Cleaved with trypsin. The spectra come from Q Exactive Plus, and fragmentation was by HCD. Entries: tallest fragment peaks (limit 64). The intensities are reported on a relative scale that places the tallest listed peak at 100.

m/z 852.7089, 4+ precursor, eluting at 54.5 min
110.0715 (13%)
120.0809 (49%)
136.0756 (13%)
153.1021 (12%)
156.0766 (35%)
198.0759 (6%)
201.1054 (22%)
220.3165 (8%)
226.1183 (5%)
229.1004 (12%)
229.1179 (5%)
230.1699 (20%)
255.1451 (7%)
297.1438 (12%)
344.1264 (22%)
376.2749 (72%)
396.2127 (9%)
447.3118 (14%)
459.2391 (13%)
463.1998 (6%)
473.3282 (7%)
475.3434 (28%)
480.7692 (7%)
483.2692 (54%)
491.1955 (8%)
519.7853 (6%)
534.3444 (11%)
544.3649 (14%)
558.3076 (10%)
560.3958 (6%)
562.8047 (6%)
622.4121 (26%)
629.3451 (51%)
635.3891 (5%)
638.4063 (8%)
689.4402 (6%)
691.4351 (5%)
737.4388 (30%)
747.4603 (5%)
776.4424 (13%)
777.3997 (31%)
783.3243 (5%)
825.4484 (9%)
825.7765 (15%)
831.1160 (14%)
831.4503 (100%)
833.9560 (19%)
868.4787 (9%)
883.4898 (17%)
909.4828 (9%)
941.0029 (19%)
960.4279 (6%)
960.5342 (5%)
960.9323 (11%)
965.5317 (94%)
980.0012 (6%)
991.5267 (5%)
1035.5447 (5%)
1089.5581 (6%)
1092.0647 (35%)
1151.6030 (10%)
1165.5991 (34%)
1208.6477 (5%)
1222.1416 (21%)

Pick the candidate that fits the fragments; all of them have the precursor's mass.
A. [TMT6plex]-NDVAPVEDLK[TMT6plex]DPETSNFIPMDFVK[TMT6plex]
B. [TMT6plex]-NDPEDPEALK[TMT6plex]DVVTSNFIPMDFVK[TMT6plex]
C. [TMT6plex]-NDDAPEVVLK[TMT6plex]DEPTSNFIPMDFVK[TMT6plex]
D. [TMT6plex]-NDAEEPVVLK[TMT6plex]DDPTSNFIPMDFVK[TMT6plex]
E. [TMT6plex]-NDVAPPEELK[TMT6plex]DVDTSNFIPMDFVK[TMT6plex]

E, which is [TMT6plex]-NDVAPPEELK[TMT6plex]DVDTSNFIPMDFVK[TMT6plex].

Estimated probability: 99%
What each peak is: {"120.0809": "F immonium", "201.1054": "int PM-CO", "229.1004": "int PM", "230.1699": "intact tag", "344.1264": "int PMD", "376.2749": "y1", "459.2391": "b2", "475.3434": "y2", "483.2692": "y6²⁺", "491.1955": "int PMDF", "558.3076": "b3", "622.4121": "y3", "629.3451": "b4", "737.4388": "y4", "776.4424": "b10²⁺", "825.4484": "b11-NH3²⁺", "833.9560": "b11²⁺", "868.4787": "y5", "883.4898": "b12²⁺", "941.0029": "b13²⁺", "965.5317": "y6", "991.5267": "b14²⁺", "1092.0647": "b16²⁺", "1165.5991": "b17²⁺", "1208.6477": "y8-NH3", "1222.1416": "b18²⁺"}